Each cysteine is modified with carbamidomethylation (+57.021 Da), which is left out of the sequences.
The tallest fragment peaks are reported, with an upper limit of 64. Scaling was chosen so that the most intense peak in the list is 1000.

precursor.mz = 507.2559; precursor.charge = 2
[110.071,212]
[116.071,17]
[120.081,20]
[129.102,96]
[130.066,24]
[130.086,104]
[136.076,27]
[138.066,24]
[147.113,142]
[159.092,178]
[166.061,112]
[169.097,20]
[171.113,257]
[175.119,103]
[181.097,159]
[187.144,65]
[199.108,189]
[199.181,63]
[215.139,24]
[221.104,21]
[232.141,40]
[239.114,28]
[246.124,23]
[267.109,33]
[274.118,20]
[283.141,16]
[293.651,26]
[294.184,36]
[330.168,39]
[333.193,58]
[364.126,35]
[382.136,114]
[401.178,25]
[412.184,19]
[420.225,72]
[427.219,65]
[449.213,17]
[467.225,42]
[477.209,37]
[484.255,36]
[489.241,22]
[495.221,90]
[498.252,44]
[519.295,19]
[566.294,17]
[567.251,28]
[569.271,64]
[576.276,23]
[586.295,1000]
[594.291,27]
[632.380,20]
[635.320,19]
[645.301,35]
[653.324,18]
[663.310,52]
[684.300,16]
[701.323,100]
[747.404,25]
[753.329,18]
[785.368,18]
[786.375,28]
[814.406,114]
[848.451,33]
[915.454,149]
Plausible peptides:
1) [Formyl]-HTDLVSWK, fairly confident, 90%
Formula: C46H68N12O14
Monoisotopic mass: 1012.4978 Da
Mass error: -0.5 ppm
Matched intensity: 36%
Backbone bonds with an ion: 7 of 7
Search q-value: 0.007
From protein: Low molecular mass lipoprotein PBMHP-12 (P09335)
Taxon: Bombyx mori
Fragment matches: 110.071 (immonium H); 129.102 (y1-18); 130.086 (y1-17); 138.066 (a1); 147.113 (y1); 159.092 (immonium W); 166.061 (b1); 239.114 (a2); 267.109 (b2); 330.168 (int(TDL)); 333.193 (y2); 364.126 (b3-18); 382.136 (b3); 420.225 (y3); 467.225 (a4); 477.209 (b4-18); 495.221 (b4); 498.252 (p-18^2); 519.295 (y4); 566.294 (a5); 576.276 (b5-18); 594.291 (b5); 632.380 (y5); 663.310 (b6-18); 747.404 (y6); 848.451 (y7)

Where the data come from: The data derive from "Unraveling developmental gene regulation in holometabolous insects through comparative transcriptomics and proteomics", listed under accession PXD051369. The sample is from Bombyx mori. The sample: material: whole animal; time: egg, freshly laid (white); stage: egg. The proteins were cleaved with trypsin. Spectra from Orbitrap Exploris 480, fragmentation method HCD.